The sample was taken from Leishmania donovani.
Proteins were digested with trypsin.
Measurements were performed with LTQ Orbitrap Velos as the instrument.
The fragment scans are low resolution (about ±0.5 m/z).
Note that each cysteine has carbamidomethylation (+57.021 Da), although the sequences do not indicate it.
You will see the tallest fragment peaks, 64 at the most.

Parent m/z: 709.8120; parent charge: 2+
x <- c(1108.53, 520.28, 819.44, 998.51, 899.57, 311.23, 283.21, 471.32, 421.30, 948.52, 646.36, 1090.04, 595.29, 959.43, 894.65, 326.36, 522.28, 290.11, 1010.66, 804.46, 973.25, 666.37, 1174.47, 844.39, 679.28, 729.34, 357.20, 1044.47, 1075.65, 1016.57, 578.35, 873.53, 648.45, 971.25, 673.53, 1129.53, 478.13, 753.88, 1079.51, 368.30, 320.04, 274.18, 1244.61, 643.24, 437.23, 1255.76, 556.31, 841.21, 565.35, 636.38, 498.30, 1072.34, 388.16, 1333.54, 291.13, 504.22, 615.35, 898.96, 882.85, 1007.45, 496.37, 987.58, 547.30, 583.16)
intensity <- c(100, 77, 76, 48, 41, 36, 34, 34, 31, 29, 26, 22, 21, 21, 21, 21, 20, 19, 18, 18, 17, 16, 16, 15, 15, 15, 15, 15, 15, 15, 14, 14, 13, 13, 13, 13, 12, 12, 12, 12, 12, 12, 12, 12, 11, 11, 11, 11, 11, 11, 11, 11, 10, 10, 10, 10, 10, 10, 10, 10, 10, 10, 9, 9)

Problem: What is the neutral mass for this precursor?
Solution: Using (m/z − 1.00728) × 2, the mass is 1417.609 Da.

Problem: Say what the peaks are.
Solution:
290.11 y2+ +DR
421.30 y3+ +M
520.28 y4+ +V
819.44 y7+ +EGI
948.52 y8+ +E
1108.53 y9+ +C
1255.76 y10+ +F
311.23 b2+ +YF
471.32 b3+ +C
729.34 b5+ +EE
899.57 b7+ +GI
998.51 b8+ +V
1129.53 b9+ +M
1244.61 b10+ +D
615.35 y5-H2O+
283.21 a2+

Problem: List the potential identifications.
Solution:
#1 YFCEEGIVMDR (confident, 99%)